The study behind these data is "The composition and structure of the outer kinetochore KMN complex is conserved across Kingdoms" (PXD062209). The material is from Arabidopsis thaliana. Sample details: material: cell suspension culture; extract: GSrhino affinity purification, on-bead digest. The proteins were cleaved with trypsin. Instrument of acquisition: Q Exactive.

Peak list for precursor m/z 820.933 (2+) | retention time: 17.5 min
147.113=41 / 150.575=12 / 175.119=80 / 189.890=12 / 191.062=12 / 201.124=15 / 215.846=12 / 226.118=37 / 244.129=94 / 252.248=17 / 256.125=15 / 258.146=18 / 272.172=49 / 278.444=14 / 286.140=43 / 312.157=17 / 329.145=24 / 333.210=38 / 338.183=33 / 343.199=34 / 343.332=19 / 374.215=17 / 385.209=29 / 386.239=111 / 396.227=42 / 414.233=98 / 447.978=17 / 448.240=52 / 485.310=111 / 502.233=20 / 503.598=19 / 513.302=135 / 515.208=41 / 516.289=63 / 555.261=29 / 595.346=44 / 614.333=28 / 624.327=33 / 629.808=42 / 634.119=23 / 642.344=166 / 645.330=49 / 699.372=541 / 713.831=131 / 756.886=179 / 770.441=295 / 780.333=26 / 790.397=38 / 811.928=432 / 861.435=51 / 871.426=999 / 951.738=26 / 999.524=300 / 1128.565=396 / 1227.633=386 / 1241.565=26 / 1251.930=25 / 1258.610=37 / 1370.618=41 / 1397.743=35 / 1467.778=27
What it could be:
1) KDGIVEKPEEAAAQR | high
Mods: none; Molecular formula: C69H117N21O25; Monoisotopic mass: 1639.8529 Da; Backbone bonds with an ion: 10 of 14; Observed mass: 1639.851 Da; Order not shown by the fragments: G3-I4, P8-E9, A13-Q14
Peak assignments:
871.426: y8
699.372: y13^2+
811.928: precursor-H2O^2+
1128.565: y10
1227.633: y11
999.524: y9
770.441: b7
756.886: y14^2+
642.344: b6
513.302: b5
485.310: a5
386.239: a4
414.233: b4
244.129: b2
175.119: y1
516.289: y5
645.330: y6
286.140: internal DGI
396.227: b4-H2O
226.118: b2-H2O
1397.743: y13
385.209: internal DGIV
258.146: internal EK
374.215: y3